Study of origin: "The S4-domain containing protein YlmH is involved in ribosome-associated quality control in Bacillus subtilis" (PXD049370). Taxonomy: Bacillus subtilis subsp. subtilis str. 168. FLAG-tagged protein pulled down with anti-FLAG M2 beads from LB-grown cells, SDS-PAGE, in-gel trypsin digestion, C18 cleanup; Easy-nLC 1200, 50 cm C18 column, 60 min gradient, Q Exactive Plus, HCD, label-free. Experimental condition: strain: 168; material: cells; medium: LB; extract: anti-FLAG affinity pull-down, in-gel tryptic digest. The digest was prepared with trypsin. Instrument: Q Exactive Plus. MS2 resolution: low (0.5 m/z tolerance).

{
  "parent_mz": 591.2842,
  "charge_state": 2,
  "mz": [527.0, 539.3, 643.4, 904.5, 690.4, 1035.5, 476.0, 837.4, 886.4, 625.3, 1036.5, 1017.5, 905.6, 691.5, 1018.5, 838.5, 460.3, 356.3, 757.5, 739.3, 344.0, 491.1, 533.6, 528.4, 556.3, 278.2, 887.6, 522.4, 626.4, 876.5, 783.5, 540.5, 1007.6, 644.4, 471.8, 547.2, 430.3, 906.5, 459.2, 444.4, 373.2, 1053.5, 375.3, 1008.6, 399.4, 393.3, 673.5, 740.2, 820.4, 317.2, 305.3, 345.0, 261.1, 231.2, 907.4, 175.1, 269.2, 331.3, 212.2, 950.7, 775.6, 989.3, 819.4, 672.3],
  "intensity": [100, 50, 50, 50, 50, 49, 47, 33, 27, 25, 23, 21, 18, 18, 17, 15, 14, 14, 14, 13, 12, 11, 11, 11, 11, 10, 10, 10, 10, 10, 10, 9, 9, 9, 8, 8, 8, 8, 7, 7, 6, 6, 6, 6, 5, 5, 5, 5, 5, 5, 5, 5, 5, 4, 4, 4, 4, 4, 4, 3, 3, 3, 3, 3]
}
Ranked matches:
1) ELREN[Deamidated]NFMK (99%)
Chemical formula: C50H80N14O17S; Monoisotopic mass: 1180.5547 Da; Precursor error: -0.7 ppm; Matched intensity: 53%; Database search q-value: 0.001; Species: Bacillus subtilis; Precursor neutral mass: 1180.554 Da; Order taken from the database: L2-R3
Explained peaks: 278.2 (y2), 539.3 (y4), 783.5 (y6), 527.0 (y8^2), 399.4 (b3), 528.4 (b4), 643.4 (b5), 757.5 (b6), 904.5 (b7), 1035.5 (b8), 261.1 (y2-NH3), 625.3 (b5-H2O), 886.4 (b7-H2O), 1017.5 (b8-H2O), 876.5 (a7), 540.5 (y4 13C), 644.4 (b5 13C), 887.6 (b7-H2O 13C), 905.6 (b7 13C), 1036.5 (b8 13C)